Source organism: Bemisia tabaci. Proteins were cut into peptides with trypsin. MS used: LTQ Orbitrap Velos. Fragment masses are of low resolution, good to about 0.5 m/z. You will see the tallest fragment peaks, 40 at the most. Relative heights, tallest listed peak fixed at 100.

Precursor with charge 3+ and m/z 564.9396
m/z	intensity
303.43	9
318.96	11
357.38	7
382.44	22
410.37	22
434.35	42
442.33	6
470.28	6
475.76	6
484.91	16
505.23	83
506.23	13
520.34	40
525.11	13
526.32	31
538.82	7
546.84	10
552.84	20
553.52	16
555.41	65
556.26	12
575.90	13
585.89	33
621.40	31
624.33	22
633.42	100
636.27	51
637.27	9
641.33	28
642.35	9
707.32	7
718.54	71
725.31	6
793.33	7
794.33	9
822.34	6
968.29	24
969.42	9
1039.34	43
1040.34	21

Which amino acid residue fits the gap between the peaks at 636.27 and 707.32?
With a residue mass of 71.04, alanine (A) matches the gap of 71.05.

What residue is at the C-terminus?
Arginine (R)

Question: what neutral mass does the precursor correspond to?
The calculation (m/z − 1.00728) × 3 returns 1691.797 Da.

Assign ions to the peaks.
434.35 = y3, 505.23 = y4, 636.27 = y5, 318.96 = y5^2+, 707.32 = y6, 822.34 = y7, 475.76 = y8^2+, 526.32 = y9^2+, 575.90 = y10^2+, 633.42 = y11^2+, 718.54 = y13^2+, 525.11 = b5-18, 725.31 = b7-18, 484.91 = b9-18^2+, 520.34 = b10-18^2+, 585.89 = b11-18^2+, 621.40 = b12-18^2+, 624.33 = b6-18 or y11-18^2+, 506.23 = y4 isotope, 637.27 = y5 isotope

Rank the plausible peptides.
EQGIDVTKDAMAMQR - almost certain

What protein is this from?
Heat shock 70 kDa protein cognate 5 (BEMITA_LOCUS1721, A0A9P0C5N3), residues 298 to 312 (shared; other genes: 1).